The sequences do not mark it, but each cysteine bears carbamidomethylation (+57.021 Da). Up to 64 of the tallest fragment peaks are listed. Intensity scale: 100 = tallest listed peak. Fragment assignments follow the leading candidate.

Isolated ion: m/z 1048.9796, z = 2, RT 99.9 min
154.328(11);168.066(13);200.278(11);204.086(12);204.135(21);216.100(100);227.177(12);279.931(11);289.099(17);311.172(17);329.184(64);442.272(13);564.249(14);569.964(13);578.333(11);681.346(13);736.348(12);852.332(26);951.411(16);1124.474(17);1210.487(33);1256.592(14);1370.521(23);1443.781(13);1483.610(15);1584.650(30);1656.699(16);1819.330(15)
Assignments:
204.135 y2 +GK
564.249 y5 +CAE
852.332 y7 +CQ
951.411 y8 +V
1210.487 y11 +SGD
1370.521 y12 +C
1483.610 y13 +L
1584.650 y14 +T
216.100 b2 +SQ
329.184 b3 +L
442.272 b4 +L
311.172 b3-H2O
227.177 int(LL)
289.099 int(CQ)
Proposed peptide: SQLLATLCSGDVCQCAEGK [secure]
Modified residues: only the fixed ones
Formula: C83H141N25O32S3
Error: +5.2 ppm
Share of listed intensity explained: 69%
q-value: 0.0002

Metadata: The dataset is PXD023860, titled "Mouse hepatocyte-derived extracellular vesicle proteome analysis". Species sampled: Mus musculus. Conditions of this sample: strain: AML12; material: extracellular vesicles from hepatocyte conditioned medium; genotype: wild type; medium: serum-free medium; time: 48 h conditioning; extract: ultracentrifugation EV pellet. Digestion was done with trypsin. These spectra were measured on Q Exactive.